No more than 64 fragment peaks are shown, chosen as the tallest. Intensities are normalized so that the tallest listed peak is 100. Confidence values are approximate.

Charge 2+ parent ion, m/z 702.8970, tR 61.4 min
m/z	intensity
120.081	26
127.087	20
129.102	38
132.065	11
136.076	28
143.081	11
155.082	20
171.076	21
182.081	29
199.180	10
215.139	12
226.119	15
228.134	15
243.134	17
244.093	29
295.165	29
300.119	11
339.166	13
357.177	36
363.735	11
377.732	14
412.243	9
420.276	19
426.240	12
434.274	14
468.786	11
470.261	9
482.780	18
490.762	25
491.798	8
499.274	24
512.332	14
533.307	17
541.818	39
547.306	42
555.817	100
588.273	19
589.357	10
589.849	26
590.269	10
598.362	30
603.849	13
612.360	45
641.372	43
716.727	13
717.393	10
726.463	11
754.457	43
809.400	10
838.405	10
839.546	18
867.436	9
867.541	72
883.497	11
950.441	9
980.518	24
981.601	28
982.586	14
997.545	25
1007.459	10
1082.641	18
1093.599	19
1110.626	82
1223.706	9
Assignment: RQKVEILNELY (confidence 99%)
Elemental formula: C63H105N17O19
Explained intensity: 54%
Bonds covered: 6 of 10
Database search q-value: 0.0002
Protein match: Transport and Golgi organization protein 1 homolog (MIA3, Q5JRA6)
Residues: 1517-1527
Protein's organism: Homo sapiens
Matched peaks:
555.817: b9^2
1110.626: b9
867.541: b7
612.360: b10^2
754.457: b6
641.372: b5
547.306: b9-17^2
357.177: internal LNE
182.081: y1
244.093: internal NE
295.165: y2
136.076: immonium Y
1093.599: b9-17
839.546: a7
482.780: b8-17^2
243.134: internal EI
228.134: internal LN
434.274: b7^2
512.332: b4
377.732: b6^2
339.166: internal LNE-18
603.849: b10-17^2
215.139: internal EI-28
726.463: a6
470.261: internal EILN
1223.706: b10

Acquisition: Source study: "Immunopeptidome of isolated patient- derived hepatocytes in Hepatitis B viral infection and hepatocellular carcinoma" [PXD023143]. The biological source of the sample is Homo sapiens. The sample: extract: HLA-I bound peptides (immunoprecipitation). Was there a digestion step? No, the peptides were measured without protease treatment. Measured on Orbitrap Fusion Lumos (HCD).